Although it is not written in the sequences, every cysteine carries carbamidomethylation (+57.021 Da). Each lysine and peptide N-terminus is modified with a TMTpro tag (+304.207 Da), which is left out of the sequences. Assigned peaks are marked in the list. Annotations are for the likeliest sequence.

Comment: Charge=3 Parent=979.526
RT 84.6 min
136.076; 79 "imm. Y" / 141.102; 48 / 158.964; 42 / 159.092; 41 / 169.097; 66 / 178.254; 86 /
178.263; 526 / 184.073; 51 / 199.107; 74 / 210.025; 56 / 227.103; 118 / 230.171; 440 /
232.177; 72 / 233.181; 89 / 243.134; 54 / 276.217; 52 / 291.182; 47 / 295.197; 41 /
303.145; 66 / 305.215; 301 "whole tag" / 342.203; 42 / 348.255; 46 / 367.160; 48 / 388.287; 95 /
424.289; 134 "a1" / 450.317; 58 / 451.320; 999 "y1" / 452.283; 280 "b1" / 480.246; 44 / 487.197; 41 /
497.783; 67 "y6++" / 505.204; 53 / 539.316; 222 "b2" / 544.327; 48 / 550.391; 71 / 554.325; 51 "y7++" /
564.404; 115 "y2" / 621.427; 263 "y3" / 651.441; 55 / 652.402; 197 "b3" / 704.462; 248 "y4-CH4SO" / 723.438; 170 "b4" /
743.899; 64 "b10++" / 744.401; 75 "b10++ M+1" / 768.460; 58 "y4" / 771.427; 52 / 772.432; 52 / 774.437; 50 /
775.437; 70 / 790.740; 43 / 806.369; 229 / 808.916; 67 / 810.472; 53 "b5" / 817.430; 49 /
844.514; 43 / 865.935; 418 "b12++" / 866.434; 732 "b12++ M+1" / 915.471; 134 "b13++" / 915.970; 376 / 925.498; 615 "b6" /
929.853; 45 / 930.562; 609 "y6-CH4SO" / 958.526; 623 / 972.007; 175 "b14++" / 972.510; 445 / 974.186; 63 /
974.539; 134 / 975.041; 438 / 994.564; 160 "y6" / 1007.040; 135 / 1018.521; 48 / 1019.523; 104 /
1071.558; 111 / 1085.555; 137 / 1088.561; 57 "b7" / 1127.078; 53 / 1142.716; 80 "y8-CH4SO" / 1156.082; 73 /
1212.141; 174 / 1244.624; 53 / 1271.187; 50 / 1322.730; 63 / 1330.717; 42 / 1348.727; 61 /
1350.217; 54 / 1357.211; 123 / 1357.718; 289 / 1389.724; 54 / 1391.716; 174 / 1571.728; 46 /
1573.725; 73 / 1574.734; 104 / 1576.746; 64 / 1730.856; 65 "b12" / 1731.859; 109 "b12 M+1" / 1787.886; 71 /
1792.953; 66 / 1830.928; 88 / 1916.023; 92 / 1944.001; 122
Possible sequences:
1. FSIASDYRLEEDVLPEM[Oxidation]GIK - 0.99
Intensity explained: 45%
Cleavages seen: 15 of 19
Protein: Serine (or cysteine) peptidase inhibitor, clade A, member 3K (Serpina3k, A0A0R4J0I1)
Location: 315-334
Species: Mus musculus

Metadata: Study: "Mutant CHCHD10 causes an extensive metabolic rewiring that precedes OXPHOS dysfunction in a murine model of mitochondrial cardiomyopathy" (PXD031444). Source species: Mus musculus. Sample conditions: material: heart. The protein sample was treated with trypsin for digestion. Recorded with HCD fragmentation (instrument: Orbitrap Fusion Lumos).